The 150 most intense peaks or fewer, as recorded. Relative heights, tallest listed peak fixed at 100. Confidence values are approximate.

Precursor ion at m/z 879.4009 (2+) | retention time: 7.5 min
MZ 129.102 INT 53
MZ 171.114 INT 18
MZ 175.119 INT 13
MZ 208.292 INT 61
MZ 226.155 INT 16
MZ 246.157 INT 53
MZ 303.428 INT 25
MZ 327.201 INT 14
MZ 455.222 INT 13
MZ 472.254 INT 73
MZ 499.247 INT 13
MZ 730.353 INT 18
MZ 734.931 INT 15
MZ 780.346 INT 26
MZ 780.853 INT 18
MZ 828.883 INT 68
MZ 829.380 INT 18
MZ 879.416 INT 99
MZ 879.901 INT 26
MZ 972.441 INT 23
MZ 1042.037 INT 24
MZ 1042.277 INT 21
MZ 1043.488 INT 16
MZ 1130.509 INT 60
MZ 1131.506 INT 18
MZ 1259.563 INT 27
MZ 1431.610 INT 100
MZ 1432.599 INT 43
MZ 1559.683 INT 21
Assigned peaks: 171.114: a2 | 175.119: y1 | 226.155: int PK | 246.157: y2 | 327.201: b3 | 455.222: y4-NH3 | 472.254: y4 | 499.247: b4 | 780.346: y13 2+ | 780.853: y13 2+ iso1 | 828.883: y14 2+ | 829.380: y14 2+ iso1 | 972.441: y8 | 1043.488: y9 | 1130.509: y10 | 1131.506: y10 iso1 | 1259.563: y11 | 1431.610: y12 | 1559.683: y13
Interpretation: TPKD(+57.02)ESANQEEPEAR [85%]; another sequence or form [15%]
Modified residues: carbamidomethylation on D4
Molecular formula: C70H112N22O31
Theoretical neutral mass: 1756.7864 Da
Precursor error: +0.5 ppm
Matched intensity: 61%
Cleavages seen: 10 of 14
Species: Homo sapiens

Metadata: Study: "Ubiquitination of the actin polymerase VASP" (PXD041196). The sample under study is from Homo sapiens. Recorded for this sample: strain: HEK293; material: immunoprecipitated Myc-VASP gel band; genotype: overexpression of Myc-tagged human VASP; treatment: MG-132; dose: 10 µM; time: 1 h; extract: Myc immunoprecipitation. Digestion: trypsin. Mass spectrometer: Q Exactive HF. Fragmentation method: HCD.